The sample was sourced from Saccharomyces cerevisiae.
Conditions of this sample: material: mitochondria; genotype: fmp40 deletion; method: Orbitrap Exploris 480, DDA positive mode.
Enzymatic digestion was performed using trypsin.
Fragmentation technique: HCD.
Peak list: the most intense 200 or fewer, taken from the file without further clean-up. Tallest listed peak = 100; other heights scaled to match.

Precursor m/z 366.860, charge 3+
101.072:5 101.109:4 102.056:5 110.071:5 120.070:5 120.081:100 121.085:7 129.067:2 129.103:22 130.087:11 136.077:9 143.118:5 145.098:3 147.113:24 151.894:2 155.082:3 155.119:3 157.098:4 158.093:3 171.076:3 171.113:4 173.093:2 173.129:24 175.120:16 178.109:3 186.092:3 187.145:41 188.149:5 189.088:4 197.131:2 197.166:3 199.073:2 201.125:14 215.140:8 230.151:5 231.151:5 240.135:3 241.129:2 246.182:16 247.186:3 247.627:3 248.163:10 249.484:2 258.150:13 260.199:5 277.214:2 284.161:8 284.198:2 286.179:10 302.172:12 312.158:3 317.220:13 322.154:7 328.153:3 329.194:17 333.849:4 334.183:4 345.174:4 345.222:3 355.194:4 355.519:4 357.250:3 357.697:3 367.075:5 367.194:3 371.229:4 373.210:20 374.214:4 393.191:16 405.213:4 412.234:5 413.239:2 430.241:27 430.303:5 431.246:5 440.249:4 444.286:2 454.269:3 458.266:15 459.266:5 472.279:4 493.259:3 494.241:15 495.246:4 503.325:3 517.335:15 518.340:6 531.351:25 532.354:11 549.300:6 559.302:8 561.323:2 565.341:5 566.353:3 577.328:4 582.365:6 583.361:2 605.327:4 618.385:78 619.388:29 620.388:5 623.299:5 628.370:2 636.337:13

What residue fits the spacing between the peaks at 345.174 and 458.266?
Gap 113.092: leucine or isoleucine (L/I), residue mass 113.084.

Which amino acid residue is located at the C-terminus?
That is arginine (R).

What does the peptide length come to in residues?
Number of residues: 9.

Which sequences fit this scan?
KESLFTAM[Oxidation]R
Reliability: secure, 99%

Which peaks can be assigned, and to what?
mz,ion
101.109,a1
102.056,imm. E
120.081,imm. F
121.085,imm. F isotope
158.093,y1-NH3
173.093,b3 2+
175.120,y1
230.151,a2
240.135,b2-H2O
247.627,y4 2+
258.150,b2
312.158,y5-H2O 2+
322.154,y2
328.153,b3-NH3
329.194,y3-CH4SO
345.174,b3
393.191,y3
430.241,y4-CH4SO
431.246,y4-CH4SO isotope
440.249,b4-H2O
458.266,b4
459.266,b4 isotope
494.241,y4
495.246,y4 isotope
605.327,b5
623.299,y5-H2O

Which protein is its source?
Cytochrome B pre-mRNA-processing protein 6 (CBP6, P07253), residues 148 to 156.

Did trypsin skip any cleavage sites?
Number missed: 1, directly after K1.